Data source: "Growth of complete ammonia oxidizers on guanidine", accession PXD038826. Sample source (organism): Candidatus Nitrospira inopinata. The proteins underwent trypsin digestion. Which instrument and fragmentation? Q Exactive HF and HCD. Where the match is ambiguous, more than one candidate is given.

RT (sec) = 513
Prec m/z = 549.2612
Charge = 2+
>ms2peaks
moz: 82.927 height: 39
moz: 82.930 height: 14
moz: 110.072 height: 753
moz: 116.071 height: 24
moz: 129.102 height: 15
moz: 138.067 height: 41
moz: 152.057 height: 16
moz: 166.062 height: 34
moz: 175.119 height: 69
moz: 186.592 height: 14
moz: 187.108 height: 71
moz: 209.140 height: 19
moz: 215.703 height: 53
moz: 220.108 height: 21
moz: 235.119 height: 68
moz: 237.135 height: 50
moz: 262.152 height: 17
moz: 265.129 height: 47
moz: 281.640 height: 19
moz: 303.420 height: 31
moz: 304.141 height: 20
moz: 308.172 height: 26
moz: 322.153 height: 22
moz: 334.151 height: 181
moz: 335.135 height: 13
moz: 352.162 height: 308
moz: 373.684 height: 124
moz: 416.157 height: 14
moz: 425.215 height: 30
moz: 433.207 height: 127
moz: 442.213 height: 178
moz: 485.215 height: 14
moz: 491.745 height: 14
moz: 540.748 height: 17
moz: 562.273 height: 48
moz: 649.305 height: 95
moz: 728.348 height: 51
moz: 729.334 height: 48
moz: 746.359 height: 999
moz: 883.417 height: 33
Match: DVHPSHYSR, confident, 99%
Modified residues: none | Chemical formula: C47H68N16O15 | Monoisotopic mass: 1096.5050 Da | Mass error: +2.6 ppm | Explained intensity: 89% | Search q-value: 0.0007 | Source protein: DNA-directed RNA polymerase subunit beta (rpoB, A0A0S4KTQ2) | Species: Candidatus Nitrospira | Precursor neutral mass: 1096.508 Da | Residues whose order the peaks leave open: none
Peak labels:
110.072 imm. H
175.119 y1
187.108 a2
209.140 internal VH-CO
235.119 internal HP
237.135 internal VH
262.152 y2
281.640 y4++
304.141 internal HPS-H2O
322.153 internal HPS
334.151 b3-H2O
352.162 b3
373.684 y6++
425.215 y3
433.207 y7-H2O++
442.213 y7++
485.215 internal PSHY
491.745 y8++
540.748 precursor-NH3++
562.273 y4
649.305 y5
728.348 y6-H2O
729.334 y6-NH3
746.359 y6
883.417 y7